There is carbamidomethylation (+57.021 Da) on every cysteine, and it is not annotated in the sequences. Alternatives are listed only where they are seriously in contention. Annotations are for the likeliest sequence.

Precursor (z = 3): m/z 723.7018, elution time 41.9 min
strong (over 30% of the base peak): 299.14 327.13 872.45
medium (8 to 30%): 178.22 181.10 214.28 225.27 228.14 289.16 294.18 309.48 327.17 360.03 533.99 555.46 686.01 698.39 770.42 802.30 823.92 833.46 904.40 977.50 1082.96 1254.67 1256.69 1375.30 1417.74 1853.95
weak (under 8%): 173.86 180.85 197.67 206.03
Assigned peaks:
294.18,y2 +FK
698.39,y6
1254.67,y11
1417.74,y12 +Y
823.92,y14++ +TQ
872.45,y15++ +P
327.13,b2 +YY
299.14,a2
327.17,int. PTQ
Putative IDs:
- YYVPTQYEADKISGLFFK, probability 90%
Formula: C105H149N21O29
Calculated mass: 2168.0830 Da
Precursor error: +0.3 ppm
Bonds covered: 7 of 17
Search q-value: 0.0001
Organism: Flavobacterium johnsoniae
Precursor neutral mass: 2168.084 Da

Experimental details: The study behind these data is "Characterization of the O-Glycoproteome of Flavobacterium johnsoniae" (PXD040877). Material from Flavobacterium johnsoniae UW101 was analysed. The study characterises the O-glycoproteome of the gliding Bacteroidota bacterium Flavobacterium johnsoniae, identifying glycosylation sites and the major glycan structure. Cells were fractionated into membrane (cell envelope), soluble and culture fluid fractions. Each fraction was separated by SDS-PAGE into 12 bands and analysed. Experimental condition: strain: UW101; extract: SDS-PAGE gel bands, trypsin digest. Cleaved with trypsin. Instrument | Orbitrap Fusion Lumos.